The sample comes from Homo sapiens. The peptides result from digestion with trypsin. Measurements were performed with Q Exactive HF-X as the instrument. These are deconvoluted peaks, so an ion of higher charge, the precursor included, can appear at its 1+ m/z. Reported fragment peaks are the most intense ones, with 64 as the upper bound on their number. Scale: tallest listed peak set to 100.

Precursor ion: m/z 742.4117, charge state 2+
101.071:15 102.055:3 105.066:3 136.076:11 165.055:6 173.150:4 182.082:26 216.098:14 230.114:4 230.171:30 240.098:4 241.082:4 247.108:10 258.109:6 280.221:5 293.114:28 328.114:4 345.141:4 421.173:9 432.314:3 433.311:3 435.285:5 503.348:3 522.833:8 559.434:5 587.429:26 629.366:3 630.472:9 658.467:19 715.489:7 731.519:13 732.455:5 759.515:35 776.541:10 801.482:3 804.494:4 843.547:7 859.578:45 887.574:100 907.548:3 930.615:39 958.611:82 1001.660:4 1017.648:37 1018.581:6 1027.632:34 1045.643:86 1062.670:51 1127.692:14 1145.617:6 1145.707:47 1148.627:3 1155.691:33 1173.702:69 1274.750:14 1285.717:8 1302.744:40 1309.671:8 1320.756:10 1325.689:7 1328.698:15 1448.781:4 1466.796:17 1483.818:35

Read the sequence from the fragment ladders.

The precursor has m/z 742.4117 and charge 2+, which gives a neutral mass of 1482.809 Da.

We read the b series from the N-terminus, starting from a proton (1.007):
b1 587.429: +586.422 = K(+229.16) with the terminal +229.16
b2 658.467: +71.038 = A
b3 759.515: +101.048 = T
b4 887.574: +128.059 = Q
b5 958.611: +71.037 = A
b6 1045.643: +87.032 = S
b7 1173.702: +128.059 = Q
b8 1302.744: +129.042 = E
The whole peptide (MH+ - H2O) lies 163.06 above the last b ion, matching Y

Spectrum assigned to [+229.1629]-K[+229.1629]ATQASQEY (calc. 1482.808 Da).

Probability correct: 99%
Interpreted peaks:
imm(Q)	101.07
imm(E)	102.06
imm(Y)	136.08
y1	182.08
int. SQ	216.10
int. TQ	230.11
intact tag	230.17
int. QE-H2O	240.10
int. QE	258.11
y2-H2O	293.11
int. SQE	345.14
y3-H2O	421.17
b4-H2O²⁺	435.29
a1	559.43
b1	587.43
a2	630.47
b2	658.47
a3	731.52
b3	759.52
a4	859.58
b4	887.57
a5	930.62
b5	958.61
a6	1017.65
b6-H2O	1027.63
b6	1045.64
a7	1145.71
b7-H2O	1155.69
b7	1173.70
a8	1274.75
b8-NH3	1285.72
b8	1302.74
p	1483.82